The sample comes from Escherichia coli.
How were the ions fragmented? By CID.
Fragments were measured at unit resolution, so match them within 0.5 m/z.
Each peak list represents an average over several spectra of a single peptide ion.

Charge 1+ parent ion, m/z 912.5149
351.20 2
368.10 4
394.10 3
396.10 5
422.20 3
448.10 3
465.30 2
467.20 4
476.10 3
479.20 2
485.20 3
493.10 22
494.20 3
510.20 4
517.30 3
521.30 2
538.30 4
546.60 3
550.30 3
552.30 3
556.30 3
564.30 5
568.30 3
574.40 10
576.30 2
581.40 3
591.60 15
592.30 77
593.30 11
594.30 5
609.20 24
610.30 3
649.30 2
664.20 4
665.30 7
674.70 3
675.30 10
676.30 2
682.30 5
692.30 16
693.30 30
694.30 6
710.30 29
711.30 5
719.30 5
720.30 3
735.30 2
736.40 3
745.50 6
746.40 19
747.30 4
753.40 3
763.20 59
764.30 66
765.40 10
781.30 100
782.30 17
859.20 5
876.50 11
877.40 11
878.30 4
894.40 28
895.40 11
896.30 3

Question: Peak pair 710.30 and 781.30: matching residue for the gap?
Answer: The spacing comes out at 71.00. That corresponds to alanine (A), residue mass 71.04.

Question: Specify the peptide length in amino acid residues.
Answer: A total of 10 residues.

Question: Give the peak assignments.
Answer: 592.30 [b7-NH3], 593.30 [b7-NH3 isotope], 609.20 [b7], 610.30 [b7 isotope], 692.30 [b8-H2O], 693.30 [b8-NH3], 694.30 [b8-NH3 isotope], 710.30 [b8], 711.30 [b8 isotope], 763.20 [b9-H2O], 764.30 [b9-NH3], 765.40 [b9-NH3 isotope], 781.30 [b9], 782.30 [b9 isotope], 894.40 [precursor-H2O]

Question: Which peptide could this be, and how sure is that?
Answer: GPAAVNVTAI
ID confidence: secure, 99%
Runners-up: none close